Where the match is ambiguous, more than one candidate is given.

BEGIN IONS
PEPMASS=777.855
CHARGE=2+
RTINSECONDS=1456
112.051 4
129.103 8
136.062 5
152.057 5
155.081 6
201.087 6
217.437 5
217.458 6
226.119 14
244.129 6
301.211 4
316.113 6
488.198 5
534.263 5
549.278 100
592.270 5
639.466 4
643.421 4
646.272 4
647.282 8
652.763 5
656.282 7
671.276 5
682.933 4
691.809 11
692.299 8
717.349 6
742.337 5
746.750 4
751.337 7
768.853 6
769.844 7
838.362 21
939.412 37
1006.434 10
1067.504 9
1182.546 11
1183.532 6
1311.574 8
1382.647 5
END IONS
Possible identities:
- ATAEDKTSSDPNYR (prob. 99%)
Monoisotopic mass: 1553.6958 Da; Matched intensity: 75%; Bond coverage: 9 of 13; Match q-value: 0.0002; Protein match: Pectinesterase family (PBR_1877, D8DUX3); Measured neutral mass: 1553.695 Da
Assignments: 155.081 b2-H2O | 201.087 internal AE | 226.119 b3-H2O | 244.129 b3 | 316.113 internal AED | 488.198 b5 | 534.263 y9 2+ | 549.278 y4 | 647.282 y5-NH3 | 656.282 y11 2+ | 691.809 y12 2+ | 717.349 b7 | 742.337 y13 2+ | 751.337 y6 | 768.853 prec-H2O 2+ | 838.362 y7 | 939.412 y8 | 1006.434 b10 | 1067.504 y9 | 1182.546 y10 | 1311.574 y11

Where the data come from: Material from Segatella baroniae B14 was analysed. Conditions of this sample: strain: B14; material: cells; medium: M2-B. Protease for the digest: trypsin. These are HCD spectra acquired on Q Exactive HF.